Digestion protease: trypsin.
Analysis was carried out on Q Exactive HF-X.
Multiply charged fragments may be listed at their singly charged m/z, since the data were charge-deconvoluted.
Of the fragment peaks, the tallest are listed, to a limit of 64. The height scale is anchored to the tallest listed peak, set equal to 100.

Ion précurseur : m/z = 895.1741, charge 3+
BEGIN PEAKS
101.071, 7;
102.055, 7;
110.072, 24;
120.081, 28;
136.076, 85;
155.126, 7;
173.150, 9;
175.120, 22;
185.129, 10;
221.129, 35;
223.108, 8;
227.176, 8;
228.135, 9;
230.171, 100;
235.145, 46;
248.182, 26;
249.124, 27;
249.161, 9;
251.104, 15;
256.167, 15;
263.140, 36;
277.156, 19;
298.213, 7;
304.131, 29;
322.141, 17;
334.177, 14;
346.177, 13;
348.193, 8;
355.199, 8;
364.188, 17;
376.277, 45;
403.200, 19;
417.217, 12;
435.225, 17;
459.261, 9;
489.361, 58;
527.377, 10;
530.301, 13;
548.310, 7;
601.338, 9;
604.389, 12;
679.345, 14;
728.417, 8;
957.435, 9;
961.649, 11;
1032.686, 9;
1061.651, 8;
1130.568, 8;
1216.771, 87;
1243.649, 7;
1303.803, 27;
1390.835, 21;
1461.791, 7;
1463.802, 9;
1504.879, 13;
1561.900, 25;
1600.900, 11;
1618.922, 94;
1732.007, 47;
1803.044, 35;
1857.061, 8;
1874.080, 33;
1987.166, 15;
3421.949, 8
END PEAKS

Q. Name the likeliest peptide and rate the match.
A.
- YVASYLLAALGGNSSPSAK[+229.1629]DIK[+229.1629] [99%]

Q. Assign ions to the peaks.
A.
Y immonium	136.076
int. LA	185.129
int. SY-CO	223.108
int. LL	227.176
int. LGG	228.135
intact tag	230.171
a2	235.145
int. YL-CO	249.161
int. SY	251.104
int. LAA	256.167
b2	263.140
int. YL	277.156
int. LLA	298.213
int. ASY-H2O	304.131
int. ASY	322.141
b3	334.177
int. SYL-H2O	346.177
int. SYL	364.188
y1	376.277
b4-H2O	403.200
int. ASYL	435.225
y2	489.361
y3	604.389
b6-H2O	679.345
int. PSAK[+229.1629]D	728.417
y4	961.649
y5	1032.686
y7	1216.771
y8	1303.803
y9	1390.835
y10	1504.879
y11	1561.900
y12-H2O	1600.900
y12	1618.922
y13	1732.007
y14	1803.044
y15-NH3	1857.061
y15	1874.080
y16	1987.166

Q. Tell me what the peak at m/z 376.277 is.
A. Ion y1 is the peak at m/z 376.277: the last residue (K), charge 1+.

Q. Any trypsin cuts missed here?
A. It contains 1, located after K19.